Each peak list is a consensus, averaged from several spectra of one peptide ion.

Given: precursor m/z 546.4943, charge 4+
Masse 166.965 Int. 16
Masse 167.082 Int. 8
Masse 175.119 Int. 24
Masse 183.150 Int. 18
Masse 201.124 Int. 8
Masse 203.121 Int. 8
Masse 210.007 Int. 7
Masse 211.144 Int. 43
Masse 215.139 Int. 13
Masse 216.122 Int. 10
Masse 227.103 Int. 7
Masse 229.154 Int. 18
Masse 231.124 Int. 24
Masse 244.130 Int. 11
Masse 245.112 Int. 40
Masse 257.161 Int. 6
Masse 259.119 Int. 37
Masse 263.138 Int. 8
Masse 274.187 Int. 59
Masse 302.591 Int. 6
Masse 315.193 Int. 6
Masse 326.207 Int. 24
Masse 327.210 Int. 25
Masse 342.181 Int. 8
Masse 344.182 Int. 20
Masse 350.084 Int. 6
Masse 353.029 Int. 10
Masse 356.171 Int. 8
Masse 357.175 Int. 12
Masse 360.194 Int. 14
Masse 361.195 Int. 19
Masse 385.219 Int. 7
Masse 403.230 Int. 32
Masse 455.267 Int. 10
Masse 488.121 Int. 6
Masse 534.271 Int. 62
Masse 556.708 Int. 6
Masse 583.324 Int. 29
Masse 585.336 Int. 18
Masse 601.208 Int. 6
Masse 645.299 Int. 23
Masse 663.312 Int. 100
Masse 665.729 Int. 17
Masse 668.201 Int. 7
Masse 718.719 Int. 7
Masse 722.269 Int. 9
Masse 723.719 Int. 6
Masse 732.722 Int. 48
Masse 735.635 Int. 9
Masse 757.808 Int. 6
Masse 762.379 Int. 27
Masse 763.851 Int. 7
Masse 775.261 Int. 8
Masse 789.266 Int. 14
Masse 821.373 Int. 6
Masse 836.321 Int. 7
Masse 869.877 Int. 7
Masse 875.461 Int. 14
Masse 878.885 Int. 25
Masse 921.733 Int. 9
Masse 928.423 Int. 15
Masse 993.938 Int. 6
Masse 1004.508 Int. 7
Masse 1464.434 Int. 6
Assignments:
y1+ +R 175.12
y2+ +V 274.19
y3+ +E 403.23
y4+ +M 534.27
y5+ +E 663.31
y6+ +V 762.38
y7+ +L 875.46
y8+ +E 1004.51
y2-NH3+ 257.16
y3-H2O+ 385.22
y5-H2O+ 645.30
Ranked matches:
- CDM[Oxidation]VDDEELLELVEMEVR (prob. 90%)
Elemental formula: C89H147N21O36S3 | Calculated monoisotopic mass: 2181.9480 Da | Share of listed intensity explained: 33% | Backbone bonds with an ion: 8 of 17

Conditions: Taxonomy: Escherichia coli. Acquired with HCD fragmentation.